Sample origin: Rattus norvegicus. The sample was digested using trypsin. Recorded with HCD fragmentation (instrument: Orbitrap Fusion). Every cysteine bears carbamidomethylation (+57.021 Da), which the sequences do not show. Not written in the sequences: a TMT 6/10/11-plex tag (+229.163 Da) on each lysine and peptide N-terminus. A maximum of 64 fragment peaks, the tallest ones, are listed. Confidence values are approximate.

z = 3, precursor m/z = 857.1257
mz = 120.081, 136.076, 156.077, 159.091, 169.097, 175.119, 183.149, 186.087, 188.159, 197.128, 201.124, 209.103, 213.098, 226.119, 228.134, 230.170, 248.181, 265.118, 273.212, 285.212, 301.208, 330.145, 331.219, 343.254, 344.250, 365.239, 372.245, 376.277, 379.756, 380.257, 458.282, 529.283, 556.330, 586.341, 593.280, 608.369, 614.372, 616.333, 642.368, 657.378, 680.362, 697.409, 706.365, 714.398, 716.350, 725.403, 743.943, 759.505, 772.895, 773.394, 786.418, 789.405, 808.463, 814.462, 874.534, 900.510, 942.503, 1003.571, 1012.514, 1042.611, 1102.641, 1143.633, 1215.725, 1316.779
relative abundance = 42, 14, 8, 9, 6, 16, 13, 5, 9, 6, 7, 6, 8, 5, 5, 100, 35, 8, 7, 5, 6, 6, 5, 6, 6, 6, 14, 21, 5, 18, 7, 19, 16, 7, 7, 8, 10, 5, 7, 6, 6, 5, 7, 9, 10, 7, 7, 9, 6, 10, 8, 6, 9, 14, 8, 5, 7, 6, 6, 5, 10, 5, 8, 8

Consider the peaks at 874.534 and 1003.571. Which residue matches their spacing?
Here the gap is 129.037, a match for glutamate (E) with its residue mass of 129.043.

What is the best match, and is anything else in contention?
M[Oxidation]TDIM[Oxidation]TEGITIVEDINKR, near certain, 99%

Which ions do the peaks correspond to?
230.170 = cleaved tag; 529.283 = b3-64; 380.257 = y4^2; 175.119 = y1; 1102.641 = y7; 808.463 = y12^2; 759.505 = y4; 874.534 = y5; 1316.779 = y9; 608.369 = y8^2; 1215.725 = y8; 593.280 = b3; 706.365 = b4; 642.368 = b4-64; 743.943 = y11^2; 789.405 = b5-64; 1003.571 = y6